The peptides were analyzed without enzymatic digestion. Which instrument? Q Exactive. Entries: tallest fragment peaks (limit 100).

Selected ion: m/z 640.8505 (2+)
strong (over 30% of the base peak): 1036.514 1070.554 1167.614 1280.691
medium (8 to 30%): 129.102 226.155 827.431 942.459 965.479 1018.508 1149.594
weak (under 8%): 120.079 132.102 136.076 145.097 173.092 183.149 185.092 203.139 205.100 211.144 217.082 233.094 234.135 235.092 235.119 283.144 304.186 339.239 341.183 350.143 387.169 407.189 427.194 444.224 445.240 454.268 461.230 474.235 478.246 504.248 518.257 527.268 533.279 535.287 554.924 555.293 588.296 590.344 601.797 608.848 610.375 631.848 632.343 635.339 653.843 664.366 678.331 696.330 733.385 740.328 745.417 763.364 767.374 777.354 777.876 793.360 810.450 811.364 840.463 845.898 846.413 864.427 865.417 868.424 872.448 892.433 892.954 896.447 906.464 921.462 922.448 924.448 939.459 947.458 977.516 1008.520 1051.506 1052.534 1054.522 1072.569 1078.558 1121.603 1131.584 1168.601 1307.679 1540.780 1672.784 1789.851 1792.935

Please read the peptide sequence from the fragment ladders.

The 2+ precursor ion, m/z 640.8505, has neutral mass 1279.686 Da.

The y series is read from the C-terminus and starts from water plus a proton (19.018):
y1 132.102: +113.084 = L/I
y2 203.139: +71.037 = A
y3 304.186: +101.047 = T
y(n) 664.366: +360.180 = a gap that this step does not resolve
y(n) 827.431: +163.065 = Y
y(n) 942.459: +115.028 = D
y(n) 1070.554: +128.095 = K
y(n) 1167.614: +97.060 = P
The whole peptide (MH+) lies 113.08 above the last y ion, matching L/I

With a proton (1.007) as the starting point, the b ladder from the N-terminus reads:
b2 211.144: +210.137 = a mass that would fit L/I + P
b3 339.239: +128.095 = K
b4 454.268: +115.029 = D
b6 745.417: +291.149 = a mass that would fit K + Y
b8 977.516: +232.099 = a mass that would fit M + T
b9 1078.558: +101.042 = T
b10 1149.594: +71.036 = A
Spacing between the final b ion and MH+ minus water: 113.09 = L/I

Joining the ladders at b 745.417 and y 664.366: 128.08 = K

What the steps support is LPKDYK{232.099}TAL; they leave the rest open. Any L could be I.

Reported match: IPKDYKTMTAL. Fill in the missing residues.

- TM: calculated 232.088, observed 232.099
Its calculated mass is 1279.685 Da, and the precursor gives 1279.686.

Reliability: 99%
Peak annotations: y1 132.10, imm(Y) 136.08, int. TA-CO 145.10, int. TA 173.09, a2 183.15, y2 203.14, int. TM-CO 205.10, b2 211.14, int. PK 226.16, int. TM 233.09, y3 304.19, b3 339.24, int. PKD 341.18, int. KDY 407.19, b4 454.27, int. PKDY 504.25, y9-NH3++ 527.27, int. KDYK 535.29, p-H2O++ 631.85, int. PKDYK 632.34, y6 664.37, int. PKDYKT 733.39, b6 745.42, y7 827.43, y8-H2O 924.45, y8 942.46, b8 977.52, y9-H2O 1052.53, y9 1070.55, b9 1078.56, a10 1121.60, b10-H2O 1131.58, b10 1149.59, y10 1167.61, p 1280.69